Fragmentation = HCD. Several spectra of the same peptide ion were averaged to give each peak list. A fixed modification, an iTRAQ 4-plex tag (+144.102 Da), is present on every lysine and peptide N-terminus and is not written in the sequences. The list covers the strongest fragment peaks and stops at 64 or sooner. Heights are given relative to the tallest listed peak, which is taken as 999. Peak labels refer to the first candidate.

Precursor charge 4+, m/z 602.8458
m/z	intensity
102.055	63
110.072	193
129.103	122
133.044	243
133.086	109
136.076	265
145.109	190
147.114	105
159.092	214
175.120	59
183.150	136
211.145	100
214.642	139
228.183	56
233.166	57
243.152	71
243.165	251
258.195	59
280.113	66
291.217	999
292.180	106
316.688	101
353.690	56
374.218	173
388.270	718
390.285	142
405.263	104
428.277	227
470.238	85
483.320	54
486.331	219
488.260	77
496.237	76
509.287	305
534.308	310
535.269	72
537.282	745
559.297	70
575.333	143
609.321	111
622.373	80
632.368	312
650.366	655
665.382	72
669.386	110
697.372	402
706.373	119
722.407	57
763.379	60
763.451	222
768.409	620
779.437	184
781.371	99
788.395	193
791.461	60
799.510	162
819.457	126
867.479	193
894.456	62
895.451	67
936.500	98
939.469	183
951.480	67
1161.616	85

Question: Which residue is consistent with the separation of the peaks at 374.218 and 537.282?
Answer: Observed 163.064, residue mass 163.063, matched to tyrosine (Y).

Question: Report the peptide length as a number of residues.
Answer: It contains 19 residues.

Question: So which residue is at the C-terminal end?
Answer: It is lysine (K).

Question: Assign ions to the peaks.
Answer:
291.217: y1+ +K
388.270: y2+ +P
243.165: y3++ +P
374.218: b3+ +TAG
537.282: b4+ +Y
650.366: b5+ +L
763.451: b6+ +L
669.386: b11++
791.461: b13++ +ML
697.372: y5-NH3+
509.287: a4+
622.373: a5+
183.150: internal LP-CO
211.145: internal LP
496.237: internal INHM
575.333: internal PIINH
706.373: internal PIINHM
110.072: imm(H)
136.076: imm(Y)
145.109: tag ion

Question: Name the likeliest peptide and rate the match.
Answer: TAGYLLPIINHMLINDPPK
Probability correct: 99%
Could also be: none found

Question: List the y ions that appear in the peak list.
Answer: y1, y2 and y3.

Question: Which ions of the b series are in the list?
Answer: b3, b4, b5, b6, b11 and b13.